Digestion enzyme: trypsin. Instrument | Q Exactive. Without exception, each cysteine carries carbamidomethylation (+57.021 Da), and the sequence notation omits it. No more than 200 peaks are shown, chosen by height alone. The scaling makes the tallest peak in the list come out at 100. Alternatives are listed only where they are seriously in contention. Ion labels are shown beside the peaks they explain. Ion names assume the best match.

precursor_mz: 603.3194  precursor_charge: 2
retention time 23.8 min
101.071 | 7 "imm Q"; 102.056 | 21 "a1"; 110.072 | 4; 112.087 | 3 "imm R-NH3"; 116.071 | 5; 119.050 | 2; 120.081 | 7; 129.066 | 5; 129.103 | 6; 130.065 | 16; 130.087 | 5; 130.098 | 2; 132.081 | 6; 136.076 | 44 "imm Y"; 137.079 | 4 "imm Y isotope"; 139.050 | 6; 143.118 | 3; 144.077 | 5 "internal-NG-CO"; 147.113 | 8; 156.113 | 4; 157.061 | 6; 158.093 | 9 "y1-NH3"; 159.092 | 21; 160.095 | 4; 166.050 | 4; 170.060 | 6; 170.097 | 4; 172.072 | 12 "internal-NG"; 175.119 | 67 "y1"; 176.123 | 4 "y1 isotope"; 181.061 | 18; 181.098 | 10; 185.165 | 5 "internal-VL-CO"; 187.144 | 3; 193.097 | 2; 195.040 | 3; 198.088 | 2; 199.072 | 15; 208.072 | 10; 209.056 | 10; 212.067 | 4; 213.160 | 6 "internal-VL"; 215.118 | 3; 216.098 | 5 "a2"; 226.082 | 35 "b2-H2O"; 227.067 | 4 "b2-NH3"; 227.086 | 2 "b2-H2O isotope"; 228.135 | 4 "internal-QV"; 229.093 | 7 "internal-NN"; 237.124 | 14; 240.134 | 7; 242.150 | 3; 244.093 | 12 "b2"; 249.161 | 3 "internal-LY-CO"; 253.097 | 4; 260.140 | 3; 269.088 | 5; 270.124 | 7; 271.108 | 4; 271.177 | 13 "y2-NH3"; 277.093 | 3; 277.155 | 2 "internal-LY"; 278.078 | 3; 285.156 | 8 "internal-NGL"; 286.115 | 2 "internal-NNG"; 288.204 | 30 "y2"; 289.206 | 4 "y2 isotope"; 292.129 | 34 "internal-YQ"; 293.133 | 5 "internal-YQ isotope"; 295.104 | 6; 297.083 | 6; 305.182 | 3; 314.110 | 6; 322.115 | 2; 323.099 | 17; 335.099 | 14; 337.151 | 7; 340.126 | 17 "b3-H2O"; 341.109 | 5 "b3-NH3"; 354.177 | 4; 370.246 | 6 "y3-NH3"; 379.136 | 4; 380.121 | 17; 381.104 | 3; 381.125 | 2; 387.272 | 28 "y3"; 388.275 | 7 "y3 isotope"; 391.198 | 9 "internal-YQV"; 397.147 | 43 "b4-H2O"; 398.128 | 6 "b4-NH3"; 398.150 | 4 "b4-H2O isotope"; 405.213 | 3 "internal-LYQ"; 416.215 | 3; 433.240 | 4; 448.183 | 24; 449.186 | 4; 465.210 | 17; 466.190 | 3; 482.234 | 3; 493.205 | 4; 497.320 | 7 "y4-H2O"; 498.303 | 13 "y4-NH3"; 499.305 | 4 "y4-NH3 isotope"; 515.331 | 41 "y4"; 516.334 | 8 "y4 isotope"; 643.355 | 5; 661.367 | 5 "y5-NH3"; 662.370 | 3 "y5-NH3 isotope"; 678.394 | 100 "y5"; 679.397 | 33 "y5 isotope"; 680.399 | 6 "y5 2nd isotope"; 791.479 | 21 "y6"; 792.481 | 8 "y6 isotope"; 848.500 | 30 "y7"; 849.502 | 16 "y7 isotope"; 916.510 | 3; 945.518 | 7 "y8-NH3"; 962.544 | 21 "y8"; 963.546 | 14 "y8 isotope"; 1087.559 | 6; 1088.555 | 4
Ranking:
  ENNGLYQVLR - 0.99
Mods: none
Intensity explained: 66%
Neutral mass: 1204.624 Da